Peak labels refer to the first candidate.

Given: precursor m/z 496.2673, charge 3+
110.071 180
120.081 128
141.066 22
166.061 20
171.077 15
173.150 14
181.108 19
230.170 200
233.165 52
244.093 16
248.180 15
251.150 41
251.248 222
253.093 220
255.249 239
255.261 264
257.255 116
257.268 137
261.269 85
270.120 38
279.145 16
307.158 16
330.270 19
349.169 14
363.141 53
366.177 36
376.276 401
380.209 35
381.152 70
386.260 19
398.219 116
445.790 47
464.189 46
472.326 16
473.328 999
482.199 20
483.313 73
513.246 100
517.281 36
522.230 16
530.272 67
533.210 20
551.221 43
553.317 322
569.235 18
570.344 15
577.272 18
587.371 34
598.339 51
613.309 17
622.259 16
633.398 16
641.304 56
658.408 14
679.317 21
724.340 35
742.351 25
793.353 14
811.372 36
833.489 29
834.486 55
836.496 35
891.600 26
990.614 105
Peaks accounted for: immonium H 110.071 | immonium F 120.081 | whole tag 230.170 | a(2) 233.165 | int(DQ) 244.093 | int(IH) 251.150 | int(HD) 253.093 | int(IHD) 366.177 | y(1) 376.276 | b(3)-H2O 380.209 | int(HDQ) 381.152 | b(3) 398.219 | y(2) 473.328 | int(HDQT) 482.199 | b(4) 513.246 | y(3)-NH3 570.344 | y(3) 587.371 | a(5) 613.309 | b(5) 641.304 | y(4) 658.408 | b(6)-H2O 724.340 | b(6) 742.351 | b(7)-H2O 811.372
Rank 1: FIHDQTSANPK[+229.1629], secure, 99%
Chemical formula: C63[13C]4H104N17[15N]O20; Monoisotopic mass: 1485.7779 Da; Precursor error: +1.5 ppm; Explained intensity: 54%; Cleavages seen: 8 of 10; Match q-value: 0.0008; Organism: Cyprinodon variegatus; Neutral mass: 1485.780 Da; Order not fixed by the main ion series: F1-H3

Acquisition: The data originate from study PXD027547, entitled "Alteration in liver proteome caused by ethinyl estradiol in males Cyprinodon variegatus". Taxonomy: Cyprinodon variegatus. Conditions of this sample: run type: fraction series; material: liver; sex: male; TMT mix: 5 ethinyl estradiol 100 ng/L pools and 5 solvent control (DMSO) pools; time: 7 days exposure. The digest was prepared with trypsin. Recorded on LTQ Orbitrap Elite.